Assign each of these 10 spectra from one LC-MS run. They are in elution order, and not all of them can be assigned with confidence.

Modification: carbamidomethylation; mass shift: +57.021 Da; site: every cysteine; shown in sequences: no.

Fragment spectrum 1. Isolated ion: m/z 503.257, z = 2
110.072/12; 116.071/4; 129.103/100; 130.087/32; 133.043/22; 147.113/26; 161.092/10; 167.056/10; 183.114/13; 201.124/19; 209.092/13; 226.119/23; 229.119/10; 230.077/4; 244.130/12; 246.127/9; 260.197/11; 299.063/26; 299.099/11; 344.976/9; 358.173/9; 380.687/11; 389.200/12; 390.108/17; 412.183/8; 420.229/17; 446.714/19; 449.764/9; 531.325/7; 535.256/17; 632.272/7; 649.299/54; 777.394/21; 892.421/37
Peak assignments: 147.113 = y1 +K; 260.197 = y2 +L; 420.229 = y3 +C; 535.256 = y4 +D; 649.299 = y5 +N; 777.394 = y6 +K; 389.200 = y6^2; 892.421 = y7 +D; 446.714 = y7^2; 229.119 = b2 +ID; 129.103 = y1-18; 130.087 = y1-17; 632.272 = y5-17; 380.687 = y6-17^2; 201.124 = a2; 230.077 = int ND; 244.130 = int DK; 358.173 = int DKN; 390.108 = int NDC; 133.043 = imm. C(cam)
Proposed peptide: IDKNDCLK [near certain]
Calculated monoisotopic mass: 1004.4961 Da; Bond coverage: 7 of 7; Neutral mass: 1004.499 Da

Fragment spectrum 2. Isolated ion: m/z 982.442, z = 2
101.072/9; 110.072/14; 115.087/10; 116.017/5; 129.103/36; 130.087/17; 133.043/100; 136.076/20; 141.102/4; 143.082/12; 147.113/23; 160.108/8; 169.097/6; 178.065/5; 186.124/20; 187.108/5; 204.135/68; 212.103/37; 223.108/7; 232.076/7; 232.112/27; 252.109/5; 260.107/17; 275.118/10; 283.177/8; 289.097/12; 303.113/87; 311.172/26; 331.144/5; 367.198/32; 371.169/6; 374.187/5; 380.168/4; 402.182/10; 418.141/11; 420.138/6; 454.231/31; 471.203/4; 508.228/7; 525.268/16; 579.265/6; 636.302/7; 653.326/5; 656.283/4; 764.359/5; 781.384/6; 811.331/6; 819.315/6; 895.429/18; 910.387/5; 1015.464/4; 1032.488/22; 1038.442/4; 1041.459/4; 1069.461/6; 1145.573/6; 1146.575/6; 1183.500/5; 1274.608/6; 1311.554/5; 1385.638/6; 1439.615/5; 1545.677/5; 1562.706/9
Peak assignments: 147.113 = y1 +K; 204.135 = y2 +G; 367.198 = y3 +Y; 454.231 = y4 +S; 525.268 = y5 +A; 653.326 = y6 +Q; 781.384 = y7 +Q; 895.429 = y8 +N; 1032.488 = y9 +H; 1145.573 = y10 +L; 1274.608 = y11 +E; 1562.706 = y13 +CQ; 143.082 = b2 +AA; 303.113 = b3 +C; 402.182 = b4 +V; 819.315 = b7 +CQE; 1069.461 = b9 +LH; 1183.500 = b10 +N; 1311.554 = b11 +Q; 656.283 = b11^2; 1439.615 = b12 +Q; 129.103 = y1-18; 130.087 = y1-17; 186.124 = y2-18; 187.108 = y2-17; 636.302 = y6-17; 764.359 = y7-17; 1015.464 = y9-17; 1385.638 = y12-17; 1545.677 = y13-17; 115.087 = a2; 275.118 = a3; 374.187 = a4; 1041.459 = a9; 232.076 = int AC; 232.112 = int CV-28; 252.109 = int HN; 260.107 = int CV; 289.097 = int CQ; 331.144 = int ACV; 371.169 = int NQQ; 380.168 = int HNQ; 418.141 = int CQE; 420.138 = int CVC; 508.228 = int HNQQ; 101.072 = imm. Q; 110.072 = imm. H; 133.043 = imm. C(cam); 136.076 = imm. Y; 1146.575 = y10 isotope
Proposed peptide: AACVCQELHNQQASYGK [near certain]
Calculated monoisotopic mass: 1962.8676 Da; Bond coverage: 14 of 16; Neutral mass: 1962.869 Da

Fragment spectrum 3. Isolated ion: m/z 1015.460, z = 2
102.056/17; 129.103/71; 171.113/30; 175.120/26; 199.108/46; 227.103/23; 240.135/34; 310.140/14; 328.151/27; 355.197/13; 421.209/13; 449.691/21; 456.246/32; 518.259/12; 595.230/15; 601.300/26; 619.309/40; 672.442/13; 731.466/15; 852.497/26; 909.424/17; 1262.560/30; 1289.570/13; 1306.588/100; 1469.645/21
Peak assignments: no ion series assigned
Proposed peptide: unknown
Neutral mass: 2028.905 Da

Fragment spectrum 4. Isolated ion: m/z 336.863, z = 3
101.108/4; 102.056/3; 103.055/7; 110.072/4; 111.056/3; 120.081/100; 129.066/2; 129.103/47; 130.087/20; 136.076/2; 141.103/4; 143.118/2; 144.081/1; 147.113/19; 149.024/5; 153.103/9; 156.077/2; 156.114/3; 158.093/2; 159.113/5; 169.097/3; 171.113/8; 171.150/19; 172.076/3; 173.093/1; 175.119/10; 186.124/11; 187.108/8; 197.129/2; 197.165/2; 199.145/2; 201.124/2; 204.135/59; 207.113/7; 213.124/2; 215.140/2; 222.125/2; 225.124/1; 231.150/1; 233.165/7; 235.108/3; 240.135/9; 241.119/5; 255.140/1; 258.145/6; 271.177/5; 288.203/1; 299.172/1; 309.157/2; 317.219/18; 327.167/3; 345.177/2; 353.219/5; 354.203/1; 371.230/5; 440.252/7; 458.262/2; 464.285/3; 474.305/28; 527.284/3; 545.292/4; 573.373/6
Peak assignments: 147.113 = y1 +K; 204.135 = y2 +G; 317.219 = y3 +I; 159.113 = y3^2; 464.285 = y4 +F; 258.145 = b2 +KE; 371.230 = b3 +L; 458.262 = b4 +S; 545.292 = b5 +S; 129.103 = y1-18; 130.087 = y1-17; 186.124 = y2-18; 187.108 = y2-17; 240.135 = b2-18; 241.119 = b2-17; 353.219 = b3-18; 354.203 = b3-17; 440.252 = b4-18; 527.284 = b5-18; 101.108 = a1; 143.118 = int IG-28; 171.113 = int IG; 201.124 = int LS; 207.113 = int SF-28; 235.108 = int SF; 102.056 = imm. E; 120.081 = imm. F
Proposed peptide: KELSSFIGK [near certain]
Calculated monoisotopic mass: 1007.5651 Da; Bond coverage: 7 of 8; Neutral mass: 1007.567 Da

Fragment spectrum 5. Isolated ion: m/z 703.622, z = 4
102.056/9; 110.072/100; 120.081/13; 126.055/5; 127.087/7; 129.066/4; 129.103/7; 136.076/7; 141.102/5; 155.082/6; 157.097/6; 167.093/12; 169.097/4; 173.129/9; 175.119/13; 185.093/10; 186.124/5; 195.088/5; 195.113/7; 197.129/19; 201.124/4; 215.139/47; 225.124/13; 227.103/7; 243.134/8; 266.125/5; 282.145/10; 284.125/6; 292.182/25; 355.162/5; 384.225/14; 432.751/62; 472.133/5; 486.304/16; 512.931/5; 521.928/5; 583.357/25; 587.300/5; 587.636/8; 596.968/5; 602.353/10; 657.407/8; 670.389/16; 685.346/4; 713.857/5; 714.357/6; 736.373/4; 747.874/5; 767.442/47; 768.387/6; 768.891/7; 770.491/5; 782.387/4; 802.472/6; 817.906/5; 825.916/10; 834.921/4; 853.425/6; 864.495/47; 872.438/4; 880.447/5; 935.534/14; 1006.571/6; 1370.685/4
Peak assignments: 175.119 = y1 +R; 486.304 = y4 +PLT; 583.357 = y5 +P; 292.182 = y5^2; 670.389 = y6 +S; 767.442 = y7 +P; 384.225 = y7^2; 864.495 = y8 +P; 432.751 = y8^2; 935.534 = y9 +A; 1006.571 = y10 +A; 243.134 = b2 +EL; 834.921 = b15^2; 186.124 = y3-18^2; 225.124 = b2-18; 282.145 = b3-18; 747.874 = b13-18^2; 825.916 = b15-18^2; 102.056 = a1; 215.139 = a2; 127.087 = int GP-28; 129.103 = int VG-28; 141.102 = int AP-28; 155.082 = int GP; 157.097 = int VG; 167.093 = int GH-28; 169.097 = int AP; 185.093 = int PS; 195.088 = int GH; 195.113 = int PP; 227.103 = int PE; 266.125 = int GHA; 284.125 = int GPE; 355.162 = int PEQ; 110.072 = imm. H
Proposed peptide: ELGPEQLTHHLQEVGHAAPPSPPLTR [very likely]
Calculated monoisotopic mass: 2810.4464 Da; Bond coverage: 10 of 25; Neutral mass: 2810.459 Da

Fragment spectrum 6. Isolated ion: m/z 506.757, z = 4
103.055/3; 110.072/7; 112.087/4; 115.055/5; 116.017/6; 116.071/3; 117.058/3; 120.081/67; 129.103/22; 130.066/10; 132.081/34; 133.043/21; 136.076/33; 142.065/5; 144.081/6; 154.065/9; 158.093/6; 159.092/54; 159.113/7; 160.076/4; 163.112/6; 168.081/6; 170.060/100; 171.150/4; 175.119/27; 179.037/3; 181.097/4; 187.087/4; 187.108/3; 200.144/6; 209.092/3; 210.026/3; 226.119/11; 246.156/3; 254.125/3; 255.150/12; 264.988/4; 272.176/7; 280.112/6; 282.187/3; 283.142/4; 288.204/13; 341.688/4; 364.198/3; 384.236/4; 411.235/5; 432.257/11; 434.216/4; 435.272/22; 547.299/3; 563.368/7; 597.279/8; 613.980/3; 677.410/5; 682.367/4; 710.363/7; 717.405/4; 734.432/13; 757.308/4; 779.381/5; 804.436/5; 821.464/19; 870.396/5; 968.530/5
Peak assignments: 175.119 = y1 +R; 288.204 = y2 +L; 435.272 = y3 +F; 563.368 = y4 +K; 282.187 = y4^2; 677.410 = y5 +N; 734.432 = y6 +G; 821.464 = y7 +S; 411.235 = y7^2; 968.530 = y8 +F; 158.093 = y1-17; 717.405 = y6-17; 804.436 = y7-17; 272.176 = a2; 384.236 = int LNR; 434.216 = int NRY; 547.299 = int LNRY; 597.279 = int NRYY; 112.087 = imm. R-17; 120.081 = imm. F; 133.043 = imm. C(cam); 136.076 = imm. Y; 159.092 = imm. W
Proposed peptide: WLNRYYCFSGNKFLR [near certain]
Calculated monoisotopic mass: 2022.9887 Da; Bond coverage: 8 of 14; Neutral mass: 2022.999 Da

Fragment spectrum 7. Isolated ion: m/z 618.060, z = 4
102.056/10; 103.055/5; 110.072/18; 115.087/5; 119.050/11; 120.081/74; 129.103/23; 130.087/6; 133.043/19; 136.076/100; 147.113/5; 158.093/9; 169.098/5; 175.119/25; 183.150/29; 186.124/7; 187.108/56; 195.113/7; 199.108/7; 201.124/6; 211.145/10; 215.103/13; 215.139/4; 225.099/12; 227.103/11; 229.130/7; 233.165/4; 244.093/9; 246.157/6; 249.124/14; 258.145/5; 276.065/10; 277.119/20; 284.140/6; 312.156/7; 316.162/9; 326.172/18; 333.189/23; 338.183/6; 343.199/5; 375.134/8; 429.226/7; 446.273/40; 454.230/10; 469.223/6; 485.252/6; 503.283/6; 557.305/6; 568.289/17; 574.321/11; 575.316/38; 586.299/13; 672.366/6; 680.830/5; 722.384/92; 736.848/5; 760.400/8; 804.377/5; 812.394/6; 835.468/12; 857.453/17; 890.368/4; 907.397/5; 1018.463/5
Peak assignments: 175.119 = y1 +R; 246.157 = y2 +A; 333.189 = y3 +S; 446.273 = y4 +L; 575.316 = y5 +E; 722.384 = y6 +F; 835.468 = y7 +I; 215.103 = b2 +DV; 375.134 = b3 +C; 890.368 = b8; 1018.463 = b9 +K; 158.093 = y1-17; 229.130 = y2-17; 316.162 = y3-17; 557.305 = y5-18; 187.108 = a2; 183.150 = int PI-28; 186.124 = int KG; 201.124 = int LS; 211.145 = int PI; 244.093 = int DQ; 249.124 = int FE-28; 276.065 = int CD; 277.119 = int FE; 326.172 = int PID; 454.230 = int PIDQ; 102.056 = imm. E; 120.081 = imm. F; 133.043 = imm. C(cam); 136.076 = imm. Y
Proposed peptide: DVCDKGNTKPIDQYIFELSAR [near certain]
Calculated monoisotopic mass: 2468.2006 Da; Bond coverage: 11 of 20; Neutral mass: 2468.211 Da
Likely co-fragmented peptide: HSIFTPEANPWANLEK (3+), giving 147.113 = y1; 225.099 = b2; 338.183 = b3; 485.252 = b4; 503.283 = y4; 574.321 = y5; 586.299 = b5; 760.400 = y6; 812.394 = b7; 857.453 = y7

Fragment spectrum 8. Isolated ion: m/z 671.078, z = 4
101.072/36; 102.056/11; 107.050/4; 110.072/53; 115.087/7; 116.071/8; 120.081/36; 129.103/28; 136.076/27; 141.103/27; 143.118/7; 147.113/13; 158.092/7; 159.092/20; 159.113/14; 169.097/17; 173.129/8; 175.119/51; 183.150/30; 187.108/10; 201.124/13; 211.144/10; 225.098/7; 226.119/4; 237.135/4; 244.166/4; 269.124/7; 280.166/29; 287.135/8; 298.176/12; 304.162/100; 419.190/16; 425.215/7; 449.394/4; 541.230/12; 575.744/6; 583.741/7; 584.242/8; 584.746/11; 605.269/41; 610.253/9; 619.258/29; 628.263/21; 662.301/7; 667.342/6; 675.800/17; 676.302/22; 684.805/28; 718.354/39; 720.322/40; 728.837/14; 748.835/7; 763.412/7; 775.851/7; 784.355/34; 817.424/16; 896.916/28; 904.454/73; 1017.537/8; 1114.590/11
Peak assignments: 175.119 = y1 +R; 304.162 = y2 +E; 605.269 = y4 +WD; 718.354 = y5 +L; 817.424 = y6 +V; 904.454 = y7 +S; 1017.537 = y8 +L; 1114.590 = y9 +P; 169.097 = b2 +AP; 419.190 = b4 +YS; 541.230 = b9^2; 584.746 = b10^2 +S; 628.263 = b11^2 +S; 684.805 = b12^2 +L; 720.322 = b13^2 +A; 784.355 = b14^2 +Q; 158.092 = y1-17; 287.135 = y2-17; 575.744 = b10-18^2; 619.258 = b11-18^2; 675.800 = b12-18^2; 141.103 = a2; 159.113 = int SV-28; 173.129 = int SL-28; 183.150 = int PL-28; 187.108 = int SV; 201.124 = int SL; 211.144 = int PL; 225.098 = int HS; 226.119 = int QP; 237.135 = int HV; 280.166 = int PLS-18; 298.176 = int PLS; 425.215 = int HSSL; 101.072 = imm. Q; 102.056 = imm. E; 110.072 = imm. H; 136.076 = imm. Y; 159.092 = imm. W; 676.302 = b12-18^2 isotope
Proposed peptide: APYSCHVEHSSLAQPLSVLWDER [near certain]
Calculated monoisotopic mass: 2680.2704 Da; Bond coverage: 15 of 22; Neutral mass: 2680.283 Da

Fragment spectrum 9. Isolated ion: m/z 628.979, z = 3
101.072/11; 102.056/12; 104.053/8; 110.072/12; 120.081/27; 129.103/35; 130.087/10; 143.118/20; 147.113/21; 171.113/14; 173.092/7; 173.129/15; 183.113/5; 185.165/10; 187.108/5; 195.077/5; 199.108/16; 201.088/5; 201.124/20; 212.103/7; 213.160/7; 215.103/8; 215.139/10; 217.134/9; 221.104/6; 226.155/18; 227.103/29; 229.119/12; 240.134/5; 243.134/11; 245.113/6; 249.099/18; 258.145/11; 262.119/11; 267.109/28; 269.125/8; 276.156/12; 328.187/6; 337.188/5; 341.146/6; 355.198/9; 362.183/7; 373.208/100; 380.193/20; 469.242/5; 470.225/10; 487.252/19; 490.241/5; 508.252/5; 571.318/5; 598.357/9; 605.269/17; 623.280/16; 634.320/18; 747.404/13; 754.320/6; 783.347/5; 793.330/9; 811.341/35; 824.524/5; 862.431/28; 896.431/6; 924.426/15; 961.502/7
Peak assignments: 147.113 = y1 +K; 276.156 = y2 +E; 373.208 = y3 +P; 187.108 = y3^2; 487.252 = y4 +N; 634.320 = y5 +F; 747.404 = y6 +L; 862.431 = y7 +D; 961.502 = y8 +V; 267.109 = b2 +EH; 380.193 = b3 +L; 508.252 = b4 +Q; 623.280 = b5 +D; 754.320 = b6 +M; 811.341 = b7 +G; 924.426 = b8 +L; 129.103 = y1-18; 130.087 = y1-17; 258.145 = y2-18; 355.198 = y3-18; 469.242 = y4-18; 470.225 = y4-17; 249.099 = b2-18; 362.183 = b3-18; 490.241 = b4-18; 605.269 = b5-18; 793.330 = b7-18; 102.056 = a1; 783.347 = a7; 896.431 = a8; 143.118 = int GL-28; 171.113 = int GL; 185.165 = int LV-28; 199.108 = int PE-28; 201.124 = int DL-28; 212.103 = int NP; 213.160 = int LV; 215.103 = int VD; 227.103 = int PE; 229.119 = int DL; 262.119 = int FN; 328.187 = int LVD; 341.146 = int NPE; 101.072 = imm. Q; 104.053 = imm. M; 110.072 = imm. H; 120.081 = imm. F
Proposed peptide: EHLQDMGLVDLFNPEK [near certain]
Calculated monoisotopic mass: 1883.9087 Da; Bond coverage: 14 of 15; Neutral mass: 1883.915 Da

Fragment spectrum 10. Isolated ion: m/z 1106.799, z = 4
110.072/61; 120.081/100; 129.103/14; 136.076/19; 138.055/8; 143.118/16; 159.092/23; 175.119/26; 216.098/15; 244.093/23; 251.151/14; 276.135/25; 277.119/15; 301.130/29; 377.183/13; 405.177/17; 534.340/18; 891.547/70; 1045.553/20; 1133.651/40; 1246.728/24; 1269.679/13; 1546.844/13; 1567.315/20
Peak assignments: 175.119 = y1 +R; 534.340 = y4 +FVL; 891.547 = y7 +PFI; 1133.651 = y9 +NQ; 1246.728 = y10 +L; 1546.844 = y12 +YH; 1269.679 = y21^2; 276.135 = b3 +AGF; 405.177 = b4 +E; 377.183 = a4; 216.098 = int TN; 244.093 = int NE; 251.151 = int HL; 277.119 = int FE; 301.130 = int WN; 110.072 = imm. H; 120.081 = imm. F; 136.076 = imm. Y; 159.092 = imm. W
Proposed peptide: AGFEWNEDGATNPSQGPQPAHLTFPLDYHLNQPFIFVLR [toss-up]
Neutral mass: 4423.167 Da

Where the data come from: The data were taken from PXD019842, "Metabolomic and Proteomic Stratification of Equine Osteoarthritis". The sample was prepared from Equus caballus. Conditions of this sample: material: synovial fluid; extract: native (no depletion). Proteins were cut into peptides with trypsin. Acquisition instrument: Q Exactive.